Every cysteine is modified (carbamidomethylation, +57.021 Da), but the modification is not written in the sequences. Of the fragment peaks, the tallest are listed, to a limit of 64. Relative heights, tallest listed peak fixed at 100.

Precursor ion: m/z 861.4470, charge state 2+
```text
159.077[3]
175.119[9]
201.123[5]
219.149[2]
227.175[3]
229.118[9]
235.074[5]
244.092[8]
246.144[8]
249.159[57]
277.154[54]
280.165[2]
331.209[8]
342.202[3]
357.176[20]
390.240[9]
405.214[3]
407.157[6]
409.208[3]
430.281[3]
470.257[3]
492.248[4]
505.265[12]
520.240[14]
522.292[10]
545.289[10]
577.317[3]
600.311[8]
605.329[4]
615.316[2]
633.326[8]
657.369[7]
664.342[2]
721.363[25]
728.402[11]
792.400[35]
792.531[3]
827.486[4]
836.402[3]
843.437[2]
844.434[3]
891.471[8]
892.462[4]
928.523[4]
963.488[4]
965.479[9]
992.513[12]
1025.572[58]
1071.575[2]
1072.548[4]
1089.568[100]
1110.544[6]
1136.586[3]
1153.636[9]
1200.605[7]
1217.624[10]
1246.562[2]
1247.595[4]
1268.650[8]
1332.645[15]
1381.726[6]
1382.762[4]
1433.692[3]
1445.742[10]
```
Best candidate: YILDQPTVAGSM[+15.9949]VGVR [99%]
Formula: C75H124N20O24S
Monoisotopic mass: 1720.8818 Da
Mass error: -1.4 ppm
Order not shown by the fragments: Y1-I2, G14-V15
Labelled peaks: 175.119 y_1, 201.123 int. TV, 227.175 int. IL, 229.118 int. LD, 235.074 int. SM[+15.9949], 244.092 int. DQ, 249.159 a_2, 277.154 b_2, 331.209 y_3, 342.202 int. ILD, 357.176 int. LDQ, 390.240 b_3, 430.281 y_4, 470.257 int. ILDQ, 505.265 b_4, 545.289 y_11 2+, 577.317 y_5, 600.311 y_12-H2O 2+, 605.329 a_5, 615.316 b_5-H2O, 633.326 b_5, 657.369 y_7-CH4SO, 664.342 y_6, 721.363 y_7, 728.402 y_8-CH4SO, 792.400 y_8, 891.471 y_9, 928.523 y_10-CH4SO, 992.513 y_10, 1025.572 y_11-CH4SO, 1071.575 y_11-H2O, 1072.548 y_11-NH3, 1089.568 y_11, 1153.636 y_12-CH4SO, 1200.605 y_12-NH3, 1217.624 y_12, 1268.650 y_13-CH4SO, 1332.645 y_13, 1445.742 y_14

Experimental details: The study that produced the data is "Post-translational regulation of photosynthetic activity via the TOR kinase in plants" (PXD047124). Taxonomy: Nicotiana benthamiana. Conditions of this sample: material: leaf; treatment: biotin labelling; time: 2 h; extract: streptavidin enrichment of biotinylated proteins. The proteins underwent trypsin digestion. Instrument = Q Exactive; fragmentation = HCD.